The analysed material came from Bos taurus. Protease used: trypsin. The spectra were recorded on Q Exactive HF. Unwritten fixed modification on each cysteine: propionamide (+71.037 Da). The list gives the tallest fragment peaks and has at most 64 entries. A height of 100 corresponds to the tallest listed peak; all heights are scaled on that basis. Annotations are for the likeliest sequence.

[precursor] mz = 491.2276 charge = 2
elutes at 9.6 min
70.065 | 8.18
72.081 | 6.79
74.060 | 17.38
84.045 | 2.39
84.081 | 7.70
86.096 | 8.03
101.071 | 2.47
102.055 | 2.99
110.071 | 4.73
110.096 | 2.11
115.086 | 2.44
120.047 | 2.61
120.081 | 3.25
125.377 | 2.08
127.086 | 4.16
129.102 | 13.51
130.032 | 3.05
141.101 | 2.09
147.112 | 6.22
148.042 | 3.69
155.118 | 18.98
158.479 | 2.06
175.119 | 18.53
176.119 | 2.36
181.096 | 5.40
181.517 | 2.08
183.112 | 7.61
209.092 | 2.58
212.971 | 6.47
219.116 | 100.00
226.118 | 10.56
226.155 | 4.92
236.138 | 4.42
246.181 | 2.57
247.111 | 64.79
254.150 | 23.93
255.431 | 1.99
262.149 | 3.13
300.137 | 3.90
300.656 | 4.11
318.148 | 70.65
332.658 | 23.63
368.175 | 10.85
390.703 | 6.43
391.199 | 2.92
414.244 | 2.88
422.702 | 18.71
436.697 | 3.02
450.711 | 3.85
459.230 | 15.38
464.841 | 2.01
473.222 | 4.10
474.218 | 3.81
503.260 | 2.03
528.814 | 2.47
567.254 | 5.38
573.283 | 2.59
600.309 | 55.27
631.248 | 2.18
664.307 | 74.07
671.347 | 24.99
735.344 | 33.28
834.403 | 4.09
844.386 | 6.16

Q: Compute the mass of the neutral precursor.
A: 980.441 Da, calculated as (m/z − 1.00728) × 2.

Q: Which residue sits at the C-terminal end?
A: Arginine (R)

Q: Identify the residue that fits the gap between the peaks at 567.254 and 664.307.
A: The separation is 97.053, consistent with proline (P) at residue mass 97.053.

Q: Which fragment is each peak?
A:
y(1)+: 175.119
y(2)+: 262.149
y(5)+: 567.254
y(6)+: 664.307
y(6)++: 332.658
y(7)+: 735.344
y(7)++: 368.175
b(2)+: 247.111
b(3)+: 318.148
y(6)-CH4SO+: 600.309
y(6)-CH4SO++: 300.656
y(7)-CH4SO+: 671.347
b(2)-CH4SO+: 183.112
b(3)-CH4SO+: 254.150
b(3)-H2O+: 300.137
a(1)+: 120.047
a(2)+: 219.116
prec-CH4SO++: 459.230
imm P: 70.065
imm V: 72.081

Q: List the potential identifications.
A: M[Oxidation]VAPSM[Oxidation]ASR (99%)

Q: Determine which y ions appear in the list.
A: y1, y2, y5, y6 and y7.

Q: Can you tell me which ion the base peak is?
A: Peak m/z 219.116 -> a(2)+: the first 2 residues (MV), charge 1+, minus CO.

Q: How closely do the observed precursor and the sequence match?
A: Referenced to the computed m/z of 491.2282, the error is -1.3 ppm.